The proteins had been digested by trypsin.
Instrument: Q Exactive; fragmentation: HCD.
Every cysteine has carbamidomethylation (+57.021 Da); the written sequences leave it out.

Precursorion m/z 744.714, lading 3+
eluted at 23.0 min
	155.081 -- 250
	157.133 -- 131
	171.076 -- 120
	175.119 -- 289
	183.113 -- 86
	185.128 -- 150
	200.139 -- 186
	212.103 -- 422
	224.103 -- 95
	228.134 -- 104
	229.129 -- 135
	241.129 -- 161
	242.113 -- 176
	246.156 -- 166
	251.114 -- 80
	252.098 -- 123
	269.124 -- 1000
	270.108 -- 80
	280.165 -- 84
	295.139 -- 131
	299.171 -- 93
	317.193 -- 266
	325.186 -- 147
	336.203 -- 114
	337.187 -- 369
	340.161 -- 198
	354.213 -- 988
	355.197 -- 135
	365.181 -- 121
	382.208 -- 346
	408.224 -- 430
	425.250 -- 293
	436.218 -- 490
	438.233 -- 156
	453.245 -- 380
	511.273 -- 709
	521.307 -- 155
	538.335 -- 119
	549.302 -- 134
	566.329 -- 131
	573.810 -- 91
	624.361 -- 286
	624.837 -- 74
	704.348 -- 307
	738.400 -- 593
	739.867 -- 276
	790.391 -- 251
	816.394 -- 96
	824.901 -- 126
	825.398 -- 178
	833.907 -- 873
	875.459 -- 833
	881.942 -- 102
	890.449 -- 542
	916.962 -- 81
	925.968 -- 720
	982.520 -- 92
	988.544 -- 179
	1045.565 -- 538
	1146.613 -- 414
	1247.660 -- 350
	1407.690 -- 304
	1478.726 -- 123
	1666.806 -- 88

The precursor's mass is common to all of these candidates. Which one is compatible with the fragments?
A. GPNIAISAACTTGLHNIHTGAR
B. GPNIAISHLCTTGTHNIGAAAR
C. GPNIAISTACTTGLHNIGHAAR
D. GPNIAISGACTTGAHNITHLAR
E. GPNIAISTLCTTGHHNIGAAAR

C, peptide GPNIAISTACTTGLHNIGHAAR. b and y ions matched: 13 for A, 14 for B, 27 for C, 13 for D and 16 for E.

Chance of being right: 0.99
Annotation:
- 155.081: b2+
- 157.133: internal IA-CO
- 175.119: y1+
- 185.128: internal IA
- 200.139: internal NI-CO
- 212.103: internal PN
- 228.134: internal NI
- 229.129: y2-NH3+
- 241.129: a3+
- 246.156: y2+
- 251.114: b3-H2O+
- 252.098: b3-NH3+
- 269.124: b3+
- 299.171: internal NIA
- 317.193: y3+
- 325.186: internal PNI
- 354.213: a4+
- 365.181: b4-NH3+
- 382.208: b4+
- 425.250: a5+
- 436.218: b5-NH3+
- 438.233: y8++
- 453.245: b5+
- 511.273: y5+
- 538.335: a6+
- 549.302: b6-NH3+
- 566.329: b6+
- 573.810: y11++
- 624.361: y6+
- 704.348: y13++
- 738.400: y7+
- 739.867: y14++
- 790.391: y15++
- 824.901: y16-H2O++
- 825.398: y16-NH3++
- 833.907: y16++
- 875.459: y8+
- 881.942: y17-NH3++
- 890.449: y17++
- 916.962: y18-H2O++
- 925.968: y18++
- 988.544: y9+
- 1045.565: y10+
- 1146.613: y11+
- 1247.660: y12+
- 1407.690: y13+
- 1478.726: y14+
- 1666.806: y16+